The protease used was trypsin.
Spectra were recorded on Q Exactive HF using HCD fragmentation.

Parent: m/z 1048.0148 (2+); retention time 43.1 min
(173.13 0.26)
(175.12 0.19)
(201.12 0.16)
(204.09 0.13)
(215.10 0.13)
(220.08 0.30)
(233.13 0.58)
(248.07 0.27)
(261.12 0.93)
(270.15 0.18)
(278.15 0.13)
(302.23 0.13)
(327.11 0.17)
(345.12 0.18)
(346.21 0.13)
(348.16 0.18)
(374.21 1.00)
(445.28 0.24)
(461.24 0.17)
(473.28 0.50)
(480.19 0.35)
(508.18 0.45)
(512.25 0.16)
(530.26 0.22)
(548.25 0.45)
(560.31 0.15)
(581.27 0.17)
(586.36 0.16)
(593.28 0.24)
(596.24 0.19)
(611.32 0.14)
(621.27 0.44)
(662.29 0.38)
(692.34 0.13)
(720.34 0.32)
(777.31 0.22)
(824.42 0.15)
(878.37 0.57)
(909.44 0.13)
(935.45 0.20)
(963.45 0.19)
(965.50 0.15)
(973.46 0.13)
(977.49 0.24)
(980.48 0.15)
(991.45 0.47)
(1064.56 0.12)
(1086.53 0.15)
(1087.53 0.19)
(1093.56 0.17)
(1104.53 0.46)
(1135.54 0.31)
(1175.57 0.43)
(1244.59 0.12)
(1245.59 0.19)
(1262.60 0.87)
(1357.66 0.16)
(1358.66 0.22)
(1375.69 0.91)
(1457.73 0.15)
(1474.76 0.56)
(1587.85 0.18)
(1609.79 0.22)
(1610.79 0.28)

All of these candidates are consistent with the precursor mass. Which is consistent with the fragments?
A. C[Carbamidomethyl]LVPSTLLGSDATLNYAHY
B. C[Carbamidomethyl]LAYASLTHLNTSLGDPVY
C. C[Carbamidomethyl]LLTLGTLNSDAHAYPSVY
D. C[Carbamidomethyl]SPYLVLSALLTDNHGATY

D, sequence C[Carbamidomethyl]SPYLVLSALLTDNHGATY. How many b and y ions does each candidate match? 0 for A, 1 for B, 0 for C and 16 for D.

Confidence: 99%
Labelled peaks: 548.25 -> y(5) | 662.29 -> y(6) | 777.31 -> y(7) | 878.37 -> y(8) | 991.45 -> y(9) | 1104.53 -> y(10) | 1175.57 -> y(11) | 1262.60 -> y(12) | 1375.69 -> y(13) | 1474.76 -> y(14) | 1587.85 -> y(15) | 248.07 -> b(2) | 345.12 -> b(3) | 508.18 -> b(4) | 621.27 -> b(5) | 720.34 -> b(6) | 1086.53 -> y(10)-H2O | 1244.59 -> y(12)-H2O | 1357.66 -> y(13)-H2O | 1358.66 -> y(13)-NH3 | 1457.73 -> y(14)-NH3 | 327.11 -> b(3)-H2O | 220.08 -> a(2) | 480.19 -> a(4) | 593.28 -> a(5) | 692.34 -> a(6) | 173.13 -> internal LS-CO | 201.12 -> internal LS | 233.13 -> internal PY-CO | 261.12 -> internal PY | 348.16 -> internal SPY | 374.21 -> internal PYL | 461.24 -> internal SPYL | 473.28 -> internal PYLV | 586.36 -> internal PYLVL | 1087.53 -> y(10)-H2O isotope